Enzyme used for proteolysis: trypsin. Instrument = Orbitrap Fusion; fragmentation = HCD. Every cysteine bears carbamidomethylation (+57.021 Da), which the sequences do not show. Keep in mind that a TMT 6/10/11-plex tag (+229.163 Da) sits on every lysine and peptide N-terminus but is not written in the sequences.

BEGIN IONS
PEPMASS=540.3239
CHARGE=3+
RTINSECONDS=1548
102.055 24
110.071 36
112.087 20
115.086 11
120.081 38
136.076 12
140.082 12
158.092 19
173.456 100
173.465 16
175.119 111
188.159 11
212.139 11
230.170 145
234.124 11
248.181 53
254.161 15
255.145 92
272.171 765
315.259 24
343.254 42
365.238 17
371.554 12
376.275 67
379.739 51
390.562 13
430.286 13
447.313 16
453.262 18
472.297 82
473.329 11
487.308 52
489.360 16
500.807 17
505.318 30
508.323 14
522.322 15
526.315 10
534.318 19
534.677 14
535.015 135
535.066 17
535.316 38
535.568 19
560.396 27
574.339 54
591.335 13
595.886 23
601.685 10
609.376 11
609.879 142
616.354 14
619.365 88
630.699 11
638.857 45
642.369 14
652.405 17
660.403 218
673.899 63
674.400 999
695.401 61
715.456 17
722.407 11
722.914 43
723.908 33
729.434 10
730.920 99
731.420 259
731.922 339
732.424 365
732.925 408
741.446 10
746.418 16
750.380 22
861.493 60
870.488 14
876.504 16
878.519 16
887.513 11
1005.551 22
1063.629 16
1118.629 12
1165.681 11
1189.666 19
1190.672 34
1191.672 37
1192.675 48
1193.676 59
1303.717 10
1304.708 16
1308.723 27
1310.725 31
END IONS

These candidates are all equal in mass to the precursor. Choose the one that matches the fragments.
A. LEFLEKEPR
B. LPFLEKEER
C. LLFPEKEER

A, that is, LEFLEKEPR.

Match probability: 0.99
Annotation: immonium E (102.055), immonium R-NH3 (112.087), immonium F (120.081), y1-NH3 (158.092), y1 (175.119), whole tag (230.170), y2-H2O (254.161), y2-NH3 (255.145), y2 (272.171), a1 (315.259), b1 (343.254), y4 2+ (379.739), b2 (472.297), internal-EK (487.308), y6 2+ (500.807), precursor-H2O 3+ (534.318), y7 2+ (574.339), b6 2+ (609.879), internal-EKE (616.354), b3 (619.365), y8 2+ (638.857), b7 2+ (674.400), internal-LEKE (729.434), y4-NH3 (741.446), b5 (861.493), y5-NH3 (870.488), y5 (887.513)